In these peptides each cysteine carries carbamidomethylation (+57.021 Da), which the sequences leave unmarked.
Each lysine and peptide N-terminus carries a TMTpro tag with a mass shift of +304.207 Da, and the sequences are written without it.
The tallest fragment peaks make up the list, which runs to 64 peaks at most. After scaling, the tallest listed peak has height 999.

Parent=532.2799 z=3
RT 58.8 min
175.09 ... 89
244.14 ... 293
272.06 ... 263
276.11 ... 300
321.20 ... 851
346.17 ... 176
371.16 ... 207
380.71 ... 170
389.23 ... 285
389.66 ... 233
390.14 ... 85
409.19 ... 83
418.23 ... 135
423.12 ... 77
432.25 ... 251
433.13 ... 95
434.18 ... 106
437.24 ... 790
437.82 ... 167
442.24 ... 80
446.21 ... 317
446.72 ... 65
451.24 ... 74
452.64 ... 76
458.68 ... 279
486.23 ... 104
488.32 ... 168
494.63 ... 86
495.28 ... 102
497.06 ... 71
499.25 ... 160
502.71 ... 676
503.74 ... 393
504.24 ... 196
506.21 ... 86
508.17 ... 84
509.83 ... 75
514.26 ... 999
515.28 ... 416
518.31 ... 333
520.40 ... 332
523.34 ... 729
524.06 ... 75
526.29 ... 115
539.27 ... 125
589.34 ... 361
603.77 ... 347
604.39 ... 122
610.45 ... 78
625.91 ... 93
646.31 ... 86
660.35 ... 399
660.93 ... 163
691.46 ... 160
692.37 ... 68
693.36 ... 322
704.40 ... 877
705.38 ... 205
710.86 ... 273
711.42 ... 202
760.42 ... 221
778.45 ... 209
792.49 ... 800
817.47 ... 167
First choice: EQESLDAELTR (prob. 99%)
Calculated monoisotopic mass: 1593.8171 Da | Precursor error: +0.5 ppm | Backbone bonds with an ion: 9 of 10 | Source protein: Nuclease SbcCD subunit C (KY5_0430c, A0A291Q1S1) | Position in protein: 710-720 | Organism: Streptomyces formicae | Neutral mass: 1593.818 Da | Residues whose order the peaks leave open: Q2-E3
Ion assignments:
175.09 ... 89 y1
244.14 ... 293 ?
272.06 ... 263 ?
276.11 ... 300 y2
321.20 ... 851 ?
346.17 ... 176 ?
371.16 ... 207 ?
380.71 ... 170 ?
389.23 ... 285 y3
389.66 ... 233 ?
390.14 ... 85 ?
409.19 ... 83 y7^2+
418.23 ... 135 ?
423.12 ... 77 ?
432.25 ... 251 ?
433.13 ... 95 ?
434.18 ... 106 b1
437.24 ... 790 b5-H2O^2+
437.82 ... 167 ?
442.24 ... 80 ?
446.21 ... 317 b5^2+
446.72 ... 65 ?
451.24 ... 74 ?
452.64 ... 76 y8^2+
458.68 ... 279 ?
486.23 ... 104 ?
488.32 ... 168 ?
494.63 ... 86 ?
495.28 ... 102 ?
497.06 ... 71 ?
499.25 ... 160 ?
502.71 ... 676 ?
503.74 ... 393 ?
504.24 ... 196 b6^2+
506.21 ... 86 ?
508.17 ... 84 ?
509.83 ... 75 ?
514.26 ... 999 ?
515.28 ... 416 ?
518.31 ... 333 y4
520.40 ... 332 ?
523.34 ... 729 ?
524.06 ... 75 ?
526.29 ... 115 precursor-H2O^3+
539.27 ... 125 b7^2+
589.34 ... 361 y5
603.77 ... 347 b8^2+
604.39 ... 122 ?
610.45 ... 78 ?
625.91 ... 93 ?
646.31 ... 86 ?
660.35 ... 399 b9^2+
660.93 ... 163 ?
691.46 ... 160 b3
692.37 ... 68 b3 isotope
693.36 ... 322 ?
704.40 ... 877 y6
705.38 ... 205 y6 isotope
710.86 ... 273 b10^2+
711.42 ... 202 ?
760.42 ... 221 b4-H2O
778.45 ... 209 b4
792.49 ... 800 ?
817.47 ... 167 y7

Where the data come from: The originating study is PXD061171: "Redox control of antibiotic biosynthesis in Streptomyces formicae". Sample source (organism): Streptomyces formicae. Conditions of this sample: material: whole-cell biomass; medium: SFM agar; time: 5 days growth. Enzyme used for proteolysis: trypsin. Which instrument and fragmentation? Orbitrap Eclipse and CID. The fragment scans are low resolution (about ±0.5 m/z).